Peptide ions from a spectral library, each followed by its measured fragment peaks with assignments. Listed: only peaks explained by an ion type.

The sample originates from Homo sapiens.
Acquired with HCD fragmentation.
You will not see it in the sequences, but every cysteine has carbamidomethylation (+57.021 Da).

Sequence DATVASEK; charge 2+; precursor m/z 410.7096
    (129.10,12) [y1-H2O]
    (130.09,8) [y1-NH3]
    (147.11,17) [y1]
    (159.08,88) [a2]
    (171.11,2) [internal VA]
    (173.09,2) [internal AT]
    (173.13,22) [internal TV-CO]
    (183.11,7) [internal TV-H2O]
    (187.07,42) [b2]
    (199.07,1) [internal SE-H2O]
    (201.13,11) [internal TV]
    (217.08,2) [internal SE]
    (258.15,11) [y2-H2O]
    (260.13,3) [a3]
    (267.15,4) [y5++]
    (270.11,23) [b3-H2O]
    (272.16,5) [internal ATV]
    (276.16,9) [y2]
    (288.12,16) [b3]
    (308.67,4) [y6-H2O++]
    (344.19,9) [y7-H2O++]
    (345.18,2) [y3-H2O]
    (359.20,2) [a4]
    (363.19,36) [y3]
    (369.18,9) [b4-H2O]
    (387.19,2) [b4]
    (401.70,18) [precursor-H2O++]
    (416.22,13) [y4-H2O]
    (434.23,100) [y4]
    (440.22,3) [b5-H2O]
    (515.29,2) [y5-H2O]
    (533.30,57) [y5]
    (616.34,6) [y6-H2O]
    (634.35,89) [y6]
    (687.38,2) [y7-H2O]
    (705.39,1) [y7]
Reliability: 0.99

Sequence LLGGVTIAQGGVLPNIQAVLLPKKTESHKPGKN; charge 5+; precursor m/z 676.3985
    (101.07,15) [Q immonium]
    (186.12,5) [internal GK]
    (199.18,45) [a2]
    (200.10,18) [internal AQ]
    (212.10,20) [internal PN]
    (214.12,31) [internal GGV]
    (227.18,22) [b2]
    (315.17,6) [internal GGVT]
    (325.19,8) [internal LPN]
    (327.20,14) [internal LGGV]
    (440.29,6) [b5]
    (453.24,9) [internal PNIQ]
    (523.33,14) [b6-H2O]
    (541.33,18) [b6]
    (623.35,5) [internal PNIQAV]
    (626.43,5) [a7]
    (654.42,17) [b7]
    (707.45,5) [b8-H2O]
    (725.46,7) [b8]
    (732.42,12) [y13++]
    (733.76,100) [y20+++]
    (771.45,29) [y21+++]
    (788.96,18) [y14++]
    (838.50,15) [y15++]
    (842.49,9) [y24+++]
    (874.01,27) [y16++]
    (929.54,8) [y17-NH3++]
    (938.04,24) [y17++]
    (967.56,10) [b11]
    (994.58,12) [y18++]
    (1051.60,9) [y19++]
    (1066.63,8) [b12]
    (1100.13,72) [y20++]
    (1156.67,7) [y21++]
    (1350.75,8) [y12]
Reliability: 0.99

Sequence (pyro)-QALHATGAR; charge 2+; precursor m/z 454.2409
    (110.07,100) [H immonium]
    (112.09,4) [R-NH3 immonium]
    (129.07,2) [internal GA]
    (155.08,3) [a2]
    (157.11,1) [y1-H2O]
    (158.09,11) [y1-NH3]
    (159.08,1) [internal TG]
    (175.12,28) [y1]
    (181.11,6) [internal HA-CO]
    (183.08,2) [b2]
    (209.10,15) [internal HA]
    (212.10,2) [internal ATG-H2O]
    (223.16,8) [internal LH-CO]
    (229.13,4) [y2-NH3]
    (230.11,2) [internal ATG]
    (246.16,2) [y2]
    (251.15,7) [internal LH]
    (286.15,6) [y3-NH3]
    (297.66,9) [y6-H2O++]
    (301.15,2) [internal ATGA]
    (303.18,12) [y3]
    (306.66,57) [y6++]
    (310.15,1) [internal HAT]
    (322.19,3) [internal ALH]
    (363.21,5) [y7++]
    (386.21,2) [y4-H2O]
    (387.20,5) [y4-NH3]
    (398.72,1) [y8++]
    (404.23,41) [y4]
    (433.22,23) [b4]
    (445.24,5) [precursor-H2O++]
    (457.25,6) [y5-H2O]
    (458.24,4) [y5-NH3]
    (475.26,84) [y5]
    (504.26,5) [b5]
    (594.31,2) [y6-H2O]
    (595.30,3) [y6-NH3]
    (605.30,2) [b6]
    (612.32,32) [y6]
    (644.31,1) [b7-H2O]
    (662.33,2) [b7]
    (725.40,15) [y7]
    (733.37,1) [b8]
Reliability: 0.99

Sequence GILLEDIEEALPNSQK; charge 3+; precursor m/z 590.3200
    (129.10,3) [y1-H2O]
    (143.12,21) [a2]
    (147.11,2) [y1]
    (171.11,11) [b2]
    (199.18,4) [internal IL-CO]
    (201.12,2) [internal DI-CO]
    (212.10,3) [internal PN]
    (215.14,2) [internal LE-CO]
    (227.18,5) [internal IL]
    (229.12,2) [internal DI]
    (241.08,1) [internal EE-H2O]
    (243.13,5) [internal LE]
    (245.08,3) [internal ED]
    (258.14,1) [y2-NH3]
    (259.09,4) [internal EE]
    (275.17,2) [y2]
    (284.20,13) [b3]
    (287.15,18) [y5++]
    (299.13,3) [internal PNS]
    (343.69,2) [y6++]
    (356.22,2) [internal LLE]
    (358.16,8) [internal LED]
    (362.20,7) [y3]
    (397.28,3) [b4]
    (427.19,5) [internal PNSQ]
    (459.22,2) [y4-NH3]
    (471.24,6) [internal LLED]
    (476.25,5) [y4]
    (487.20,4) [internal EDIE]
    (526.32,2) [b5]
    (555.29,4) [y5-H2O]
    (556.27,6) [y5-NH3]
    (573.30,100) [y5]
    (641.35,5) [b6]
    (686.38,15) [y6]
    (754.44,5) [b7]
    (757.42,11) [y7]
    (868.44,3) [y8-H2O]
    (883.48,3) [b8]
    (886.46,11) [y8]
    (997.50,1) [y9-H2O]
    (1012.52,6) [b9]
    (1015.51,7) [y9]
    (1083.56,3) [b10]
    (1243.62,1) [y11]
Reliability: 0.90

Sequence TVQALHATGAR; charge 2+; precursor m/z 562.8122
    (101.07,32) [Q immonium]
    (110.07,14) [H immonium]
    (112.09,3) [R-NH3 immonium]
    (158.09,4) [y1-NH3]
    (172.11,5) [internal QA-CO]
    (173.13,100) [a2]
    (175.12,19) [y1]
    (200.10,13) [internal QA]
    (201.12,22) [b2]
    (209.10,4) [internal HA]
    (228.13,5) [internal VQ]
    (251.15,2) [internal LH]
    (299.17,3) [internal VQA]
    (303.18,5) [y3]
    (306.66,16) [y6++]
    (313.19,4) [internal QAL]
    (322.19,6) [internal ALH]
    (329.18,25) [b3]
    (363.21,5) [y7++]
    (382.21,3) [b4-H2O]
    (398.72,7) [y8++]
    (400.22,17) [b4]
    (404.23,15) [y4]
    (453.75,22) [y9-H2O++]
    (454.24,35) [y9-NH3++]
    (462.76,10) [y9++]
    (475.26,39) [y5]
    (512.29,5) [y10++]
    (513.30,2) [b5]
    (595.30,5) [y6-NH3]
    (612.32,64) [y6]
    (650.36,2) [b6]
    (725.41,33) [y7]
    (796.44,48) [y8]
    (906.49,3) [y9-H2O]
    (907.48,13) [y9-NH3]
    (924.50,50) [y9]
Reliability: 0.99

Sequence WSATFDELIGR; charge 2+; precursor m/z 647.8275
    (120.08,24) [F immonium]
    (159.09,91) [W immonium]
    (175.12,14) [y1]
    (232.14,38) [y2]
    (246.12,11) [a2]
    (274.12,11) [b2]
    (327.15,21) [b3-H2O]
    (345.22,15) [y3]
    (428.20,11) [b4-H2O]
    (587.35,34) [y5]
    (702.38,58) [y6]
    (849.45,75) [y7]
    (950.49,66) [y8]
    (1021.53,100) [y9]
    (1108.57,62) [y10]
Reliability: 0.99